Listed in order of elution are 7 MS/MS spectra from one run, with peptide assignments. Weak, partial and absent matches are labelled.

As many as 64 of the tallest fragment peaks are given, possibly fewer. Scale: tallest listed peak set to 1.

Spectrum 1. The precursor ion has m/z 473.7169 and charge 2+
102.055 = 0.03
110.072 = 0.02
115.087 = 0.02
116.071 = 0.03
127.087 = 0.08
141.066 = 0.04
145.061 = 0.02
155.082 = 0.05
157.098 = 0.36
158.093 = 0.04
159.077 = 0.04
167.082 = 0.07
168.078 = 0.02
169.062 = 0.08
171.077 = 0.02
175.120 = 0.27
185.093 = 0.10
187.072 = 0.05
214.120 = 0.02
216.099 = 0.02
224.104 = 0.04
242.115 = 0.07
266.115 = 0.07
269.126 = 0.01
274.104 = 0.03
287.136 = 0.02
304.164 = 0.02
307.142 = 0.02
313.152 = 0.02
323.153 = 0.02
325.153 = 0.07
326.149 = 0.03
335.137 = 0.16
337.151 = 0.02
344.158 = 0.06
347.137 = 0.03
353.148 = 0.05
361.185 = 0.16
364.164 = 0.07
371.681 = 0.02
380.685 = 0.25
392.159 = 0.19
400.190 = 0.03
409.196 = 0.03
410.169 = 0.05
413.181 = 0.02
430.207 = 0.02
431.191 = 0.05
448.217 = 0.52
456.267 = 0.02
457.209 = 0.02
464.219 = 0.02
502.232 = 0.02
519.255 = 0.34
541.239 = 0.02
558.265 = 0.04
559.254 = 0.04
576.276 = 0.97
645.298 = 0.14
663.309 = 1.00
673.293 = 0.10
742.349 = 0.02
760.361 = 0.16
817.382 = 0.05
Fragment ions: 175.120 (y(1)) | 304.164 (y(2)) | 361.185 (y(3)) | 448.217 (y(4)) | 519.255 (y(5)) | 576.276 (y(6)) | 663.309 (y(7)) | 760.361 (y(8)) | 380.685 (y(8)(2+)) | 817.382 (y(9)) | 409.196 (y(9)(2+)) | 187.072 (b(2)) | 158.093 (y(1)-NH3) | 287.136 (y(2)-NH3) | 344.158 (y(3)-NH3) | 430.207 (y(4)-H2O) | 431.191 (y(4)-NH3) | 502.232 (y(5)-NH3) | 558.265 (y(6)-H2O) | 559.254 (y(6)-NH3) | 645.298 (y(7)-H2O) | 323.153 (y(7)-H2O(2+)) | 742.349 (y(8)-H2O) | 371.681 (y(8)-H2O(2+)) | 400.190 (y(9)-H2O(2+)) | 169.062 (b(2)-H2O) | 266.115 (b(3)-H2O) | 353.148 (b(4)-H2O) | 410.169 (b(5)-H2O) | 102.055 (a(1)) | 159.077 (a(2)) | 127.087 (int. GP-CO) | 145.061 (int. SG) | 155.082 (int. GP) | 157.098 (int. PS-CO) | 167.082 (int. PS-H2O) | 185.093 (int. PS) | 216.099 (int. SGA) | 224.104 (int. GPS-H2O) | 242.115 (int. GPS) | 274.104 (int. SGE) | 313.152 (int. PSGA) | 457.209 (int. PSGASG)
First choice: Q(+0.98)GPSGASGER
Confidence: firm, 99%
Modifications: deamidation on Q1 | Elemental formula: C36H59N13O17 | Calculated mass: 945.4152 Da | Precursor mass error: +4.3 ppm | Taxon: Homo sapiens | Observed mass: 945.419 Da | Order taken from the database: none

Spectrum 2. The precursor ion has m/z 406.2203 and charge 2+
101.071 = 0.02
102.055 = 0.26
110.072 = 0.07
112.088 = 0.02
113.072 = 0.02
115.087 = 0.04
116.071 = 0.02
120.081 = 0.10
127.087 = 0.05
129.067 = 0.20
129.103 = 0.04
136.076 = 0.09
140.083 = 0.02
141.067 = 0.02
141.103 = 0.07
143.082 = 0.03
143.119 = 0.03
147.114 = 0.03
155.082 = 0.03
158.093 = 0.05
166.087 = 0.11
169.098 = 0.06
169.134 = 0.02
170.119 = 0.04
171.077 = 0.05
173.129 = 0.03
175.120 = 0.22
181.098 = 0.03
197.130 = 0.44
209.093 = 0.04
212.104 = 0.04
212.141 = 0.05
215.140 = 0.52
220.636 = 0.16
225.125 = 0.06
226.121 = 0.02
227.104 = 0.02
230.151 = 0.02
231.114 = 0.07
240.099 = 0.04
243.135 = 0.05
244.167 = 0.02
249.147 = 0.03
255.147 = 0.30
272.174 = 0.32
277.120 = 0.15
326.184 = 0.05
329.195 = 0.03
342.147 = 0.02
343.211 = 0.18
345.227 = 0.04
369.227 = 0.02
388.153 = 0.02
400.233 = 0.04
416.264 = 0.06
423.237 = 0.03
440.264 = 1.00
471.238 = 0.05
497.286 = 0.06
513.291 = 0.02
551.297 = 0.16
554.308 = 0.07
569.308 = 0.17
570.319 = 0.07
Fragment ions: 175.120 (y(1)) | 272.174 (y(2)) | 343.211 (y(3)) | 440.264 (y(4)) | 220.636 (y(4)(2+)) | 569.308 (y(5)) | 243.135 (b(2)) | 158.093 (y(1)-NH3) | 255.147 (y(2)-NH3) | 326.184 (y(3)-NH3) | 423.237 (y(4)-NH3) | 225.125 (b(2)-H2O) | 102.055 (a(1)) | 215.140 (a(2)) | 141.103 (int. PA-CO) | 169.098 (int. PA) | 227.104 (int. Q(+0.98)P) | 112.088 (R-NH3 immonium)
First choice: EIQ(+0.98)PAPR
Confidence: firm, 99%
Modifications: deamidation on Q3 | Elemental formula: C35H58N10O12 | Calculated mass: 810.4236 Da | Precursor mass error: +3.1 ppm | Taxon: Homo sapiens | Observed mass: 810.426 Da | Order taken from the database: E1-I2

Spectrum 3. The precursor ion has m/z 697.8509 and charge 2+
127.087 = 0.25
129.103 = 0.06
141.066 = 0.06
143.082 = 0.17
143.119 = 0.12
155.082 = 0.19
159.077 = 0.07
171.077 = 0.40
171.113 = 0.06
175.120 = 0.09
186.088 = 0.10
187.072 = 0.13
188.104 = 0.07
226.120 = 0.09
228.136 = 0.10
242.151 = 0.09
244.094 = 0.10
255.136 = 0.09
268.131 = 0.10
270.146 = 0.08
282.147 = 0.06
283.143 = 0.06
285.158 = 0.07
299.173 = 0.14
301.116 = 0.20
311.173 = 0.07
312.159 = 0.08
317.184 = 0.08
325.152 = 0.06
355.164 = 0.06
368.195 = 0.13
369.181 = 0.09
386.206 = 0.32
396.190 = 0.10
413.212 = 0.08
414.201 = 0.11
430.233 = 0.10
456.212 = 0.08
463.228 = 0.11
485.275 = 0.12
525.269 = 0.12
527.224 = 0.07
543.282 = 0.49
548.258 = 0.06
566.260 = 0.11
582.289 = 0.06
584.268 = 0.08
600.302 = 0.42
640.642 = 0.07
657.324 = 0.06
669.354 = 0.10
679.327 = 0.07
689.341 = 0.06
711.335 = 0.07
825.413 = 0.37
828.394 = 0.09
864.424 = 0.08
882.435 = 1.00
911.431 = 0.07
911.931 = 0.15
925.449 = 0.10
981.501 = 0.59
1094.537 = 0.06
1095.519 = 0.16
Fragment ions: 317.184 (y(3)) | 430.233 (y(4)) | 543.282 (y(5)) | 600.302 (y(6)) | 825.413 (y(8)) | 413.212 (y(8)(2+)) | 882.435 (y(9)) | 981.501 (y(10)) | 187.072 (b(2)) | 244.094 (b(3)) | 301.116 (b(4)) | 414.201 (b(5)) | 129.103 (y(1)-H2O) | 242.151 (y(2)-H2O) | 299.173 (y(3)-H2O) | 711.335 (y(7)-NH3) | 396.190 (b(5)-H2O) | 159.077 (a(2)) | 386.206 (a(5)) | 689.341 (parent-NH3(2+)) | 127.087 (int. GP-CO) | 143.082 (int. GP(+15.99)-CO) | 143.119 (int. GI-CO) | 155.082 (int. GP) | 171.077 (int. GP(+15.99)) | 171.113 (int. GI) | 186.088 (int. QG) | 226.120 (int. PQ) | 228.136 (int. GGI) | 283.143 (int. GPQ) | 566.260 (int. PQGP(+15.99)P(+15.99)G)
First choice: GEGGIVGPQGP(+15.99)P(+15.99)GP(+15.99)K
Confidence: fair, 75%
Observed mass: 1393.687 Da

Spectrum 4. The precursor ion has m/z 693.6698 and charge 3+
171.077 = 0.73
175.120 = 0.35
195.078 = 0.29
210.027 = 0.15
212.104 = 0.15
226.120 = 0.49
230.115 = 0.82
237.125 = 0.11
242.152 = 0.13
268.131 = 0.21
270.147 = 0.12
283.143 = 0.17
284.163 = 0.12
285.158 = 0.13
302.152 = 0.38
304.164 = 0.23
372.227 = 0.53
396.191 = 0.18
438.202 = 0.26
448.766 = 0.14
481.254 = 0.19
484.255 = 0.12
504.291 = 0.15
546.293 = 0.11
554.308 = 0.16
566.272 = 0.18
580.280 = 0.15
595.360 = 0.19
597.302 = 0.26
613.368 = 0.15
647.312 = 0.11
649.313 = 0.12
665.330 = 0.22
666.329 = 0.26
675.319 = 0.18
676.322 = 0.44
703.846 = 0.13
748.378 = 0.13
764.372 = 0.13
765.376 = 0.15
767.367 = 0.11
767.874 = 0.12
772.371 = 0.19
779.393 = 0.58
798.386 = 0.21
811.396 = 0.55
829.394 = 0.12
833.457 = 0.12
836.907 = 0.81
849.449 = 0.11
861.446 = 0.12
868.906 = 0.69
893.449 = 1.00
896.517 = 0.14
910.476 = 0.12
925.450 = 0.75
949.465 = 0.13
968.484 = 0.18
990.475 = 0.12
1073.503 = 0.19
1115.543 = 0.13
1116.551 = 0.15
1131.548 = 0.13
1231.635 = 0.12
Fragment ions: 175.120 (y(1)) | 304.164 (y(2)) | 546.293 (y(4)) | 647.312 (y(10)(2+)) | 703.846 (y(11)(2+)) | 767.874 (y(12)(2+)) | 811.396 (y(13)(2+)) | 868.906 (y(14)(2+)) | 925.450 (y(15)(2+)) | 230.115 (b(2)) | 767.367 (b(13)(2+)) | 1073.503 (y(9)-CH4SO) | 779.393 (y(13)-CH4SO(2+)) | 836.907 (y(14)-CH4SO(2+)) | 893.449 (y(15)-CH4SO(2+)) | 212.104 (b(2)-H2O)
First choice: TQIN(+0.98)SQLRPMM(+15.99)SELEER
Confidence: tentative, 60%
Also possible: TQIN(+0.98)SQLRPM(+15.99)MSELEER (speculative, 30%); TQIN(+0.98)SQLRP(+15.99)MMSELEER (speculative, 5%)
The site of the modification is ambiguous.
Taxon: Homo sapiens | Observed mass: 2077.988 Da

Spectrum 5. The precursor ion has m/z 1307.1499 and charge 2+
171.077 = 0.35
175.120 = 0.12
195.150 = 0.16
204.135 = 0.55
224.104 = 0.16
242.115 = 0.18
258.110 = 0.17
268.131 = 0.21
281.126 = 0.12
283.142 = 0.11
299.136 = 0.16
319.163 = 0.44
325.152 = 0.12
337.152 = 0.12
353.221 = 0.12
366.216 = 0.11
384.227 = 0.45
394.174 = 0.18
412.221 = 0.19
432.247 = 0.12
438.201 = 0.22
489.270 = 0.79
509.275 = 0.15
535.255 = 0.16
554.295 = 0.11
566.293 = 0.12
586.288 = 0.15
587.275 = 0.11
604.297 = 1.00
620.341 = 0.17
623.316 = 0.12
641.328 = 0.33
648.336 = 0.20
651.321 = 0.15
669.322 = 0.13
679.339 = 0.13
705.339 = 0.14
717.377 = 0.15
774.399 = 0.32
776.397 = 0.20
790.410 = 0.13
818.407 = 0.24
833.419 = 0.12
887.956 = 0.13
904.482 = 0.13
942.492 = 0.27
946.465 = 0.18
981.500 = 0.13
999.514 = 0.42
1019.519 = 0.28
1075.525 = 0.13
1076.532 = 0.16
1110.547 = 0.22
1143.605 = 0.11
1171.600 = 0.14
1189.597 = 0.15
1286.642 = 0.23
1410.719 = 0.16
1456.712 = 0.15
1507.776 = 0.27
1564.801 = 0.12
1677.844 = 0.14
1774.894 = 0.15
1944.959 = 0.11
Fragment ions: 204.135 (y(2)) | 319.163 (y(3)) | 432.247 (y(4)) | 489.270 (y(5)) | 604.297 (y(6)) | 717.377 (y(7)) | 774.399 (y(8)) | 942.492 (y(10)) | 999.514 (y(11)) | 1410.719 (y(15)) | 1507.776 (y(16)) | 1564.801 (y(17)) | 1677.844 (y(18)) | 1774.894 (y(19)) | 887.956 (y(19)(2+)) | 1944.959 (y(21)) | 242.115 (b(3)) | 299.136 (b(4)) | 412.221 (b(5)) | 669.322 (b(8)) | 586.288 (y(6)-H2O) | 587.275 (y(6)-NH3) | 981.500 (y(11)-H2O) | 1110.547 (y(12)-NH3) | 224.104 (b(3)-H2O) | 281.126 (b(4)-H2O) | 651.321 (b(8)-H2O) | 384.227 (a(5)) | 641.328 (a(8)) | 171.077 (int. P(+15.99)G) | 258.110 (int. P(+15.99)GS) | 268.131 (int. P(+15.99)GP) | 283.142 (int. QGP) | 325.152 (int. GPP(+15.99)G) | 438.201 (int. P(+15.99)GPP(+15.99)G) | 509.275 (int. PP(+15.99)GIQ) | 535.255 (int. P(+15.99)GPP(+15.99)GP) | 566.293 (int. PP(+15.99)GIQG)
First choice: GPSGLP(+15.99)GSP(+15.99)GPP(+15.99)GPP(+15.99)GIQGPAGLDGLDGK
Confidence: fair, 70%
Observed mass: 2612.285 Da

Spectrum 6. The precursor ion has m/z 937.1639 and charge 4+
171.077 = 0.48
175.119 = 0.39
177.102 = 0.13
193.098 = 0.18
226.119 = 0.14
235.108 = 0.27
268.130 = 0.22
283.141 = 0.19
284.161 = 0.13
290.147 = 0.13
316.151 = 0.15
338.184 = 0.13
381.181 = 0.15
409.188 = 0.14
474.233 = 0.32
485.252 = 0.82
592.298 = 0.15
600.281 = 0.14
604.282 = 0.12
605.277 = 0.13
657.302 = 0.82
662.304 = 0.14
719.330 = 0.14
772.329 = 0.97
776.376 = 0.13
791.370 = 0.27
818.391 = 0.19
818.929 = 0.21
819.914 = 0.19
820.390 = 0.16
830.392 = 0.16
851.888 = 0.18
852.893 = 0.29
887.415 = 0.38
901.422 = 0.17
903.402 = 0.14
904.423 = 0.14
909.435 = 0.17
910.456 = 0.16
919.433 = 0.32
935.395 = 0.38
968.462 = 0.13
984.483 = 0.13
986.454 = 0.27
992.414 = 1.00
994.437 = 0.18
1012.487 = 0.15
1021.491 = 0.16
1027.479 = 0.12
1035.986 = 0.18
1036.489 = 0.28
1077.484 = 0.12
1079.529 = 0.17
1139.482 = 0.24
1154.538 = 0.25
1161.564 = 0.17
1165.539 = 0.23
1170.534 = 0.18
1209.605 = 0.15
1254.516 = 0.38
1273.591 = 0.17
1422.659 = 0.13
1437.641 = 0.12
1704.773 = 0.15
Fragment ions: 175.119 (y(1)) | 338.184 (y(2)) | 485.252 (y(3)) | 600.281 (y(4)) | 657.302 (y(5)) | 772.329 (y(6)) | 935.395 (y(7)) | 992.414 (y(8)) | 1139.482 (y(9)) | 1254.516 (y(10)) | 283.141 (b(3)) | 605.277 (b(6)) | 662.304 (b(7)) | 830.392 (b(9)) | 887.415 (b(10)) | 1154.538 (b(13)) | 1437.641 (b(16)) | 719.330 (b(16)(2+)) | 1704.773 (b(19)) | 852.893 (b(19)(2+)) | 901.422 (b(20)(2+)) | 986.454 (b(22)(2+)) | 1035.986 (b(23)(2+)) | 1027.479 (b(23)-NH3(2+)) | 171.077 (int. P(+15.99)G) | 226.119 (int. PQ) | 268.130 (int. GPP(+15.99)) | 381.181 (int. PP(+15.99)GP(+15.99)) | 1036.489 (b(23)(2+) iso1)
First choice: GPQGHQGPAGPP(+15.99)GP(+15.99)P(+15.99)GPP(+15.99)GPP(+15.99)GVSGGGYDFGYDGDFYR
Confidence: fair, 65%
Observed mass: 3744.626 Da

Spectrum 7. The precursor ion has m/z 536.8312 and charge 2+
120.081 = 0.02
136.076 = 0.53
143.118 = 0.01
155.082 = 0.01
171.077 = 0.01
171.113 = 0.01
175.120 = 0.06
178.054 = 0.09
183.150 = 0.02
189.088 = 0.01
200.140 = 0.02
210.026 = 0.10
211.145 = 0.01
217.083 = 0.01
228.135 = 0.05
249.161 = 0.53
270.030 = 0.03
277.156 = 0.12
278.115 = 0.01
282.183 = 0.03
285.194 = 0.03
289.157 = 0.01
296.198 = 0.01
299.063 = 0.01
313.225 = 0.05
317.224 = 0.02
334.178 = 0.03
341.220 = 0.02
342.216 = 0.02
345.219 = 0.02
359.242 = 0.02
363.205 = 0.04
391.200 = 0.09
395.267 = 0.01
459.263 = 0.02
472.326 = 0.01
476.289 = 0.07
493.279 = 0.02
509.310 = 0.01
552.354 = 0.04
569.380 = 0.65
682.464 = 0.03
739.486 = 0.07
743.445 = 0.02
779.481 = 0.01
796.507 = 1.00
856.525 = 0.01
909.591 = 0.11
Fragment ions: 175.120 (y(1)) | 359.242 (y(3)) | 472.326 (y(4)) | 569.380 (y(5)) | 285.194 (y(5)(2+)) | 682.464 (y(6)) | 739.486 (y(7)) | 796.507 (y(8)) | 909.591 (y(9)) | 277.156 (b(2)) | 334.178 (b(3)) | 391.200 (b(4)) | 342.216 (y(3)-NH3) | 552.354 (y(5)-NH3) | 779.481 (y(8)-NH3) | 249.161 (a(2)) | 363.205 (a(4)) | 143.118 (int. LG-CO) | 171.113 (int. LG) | 183.150 (int. IP-CO) | 211.145 (int. IP) | 228.135 (int. LGG) | 282.183 (int. PIA) | 341.220 (int. LGGI) | 395.267 (int. IPIA) | 136.076 (Y immonium)
First choice: YLGGIPIAIR
Confidence: firm, 99%
Modifications: none | Elemental formula: C51H85N13O12 | Calculated mass: 1071.6441 Da | Precursor mass error: +3.5 ppm | Taxon: Homo sapiens | Observed mass: 1071.648 Da | Termini: one end was not made by the enzyme | Order taken from the database: A8-I9

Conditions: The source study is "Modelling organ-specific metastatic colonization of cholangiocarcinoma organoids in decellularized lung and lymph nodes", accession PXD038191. Sample: Homo sapiens. Sample details: material: decellularized lung tissue. Protease: trypsin. The instrument in this experiment was Orbitrap Fusion Lumos; ions were fragmented by HCD.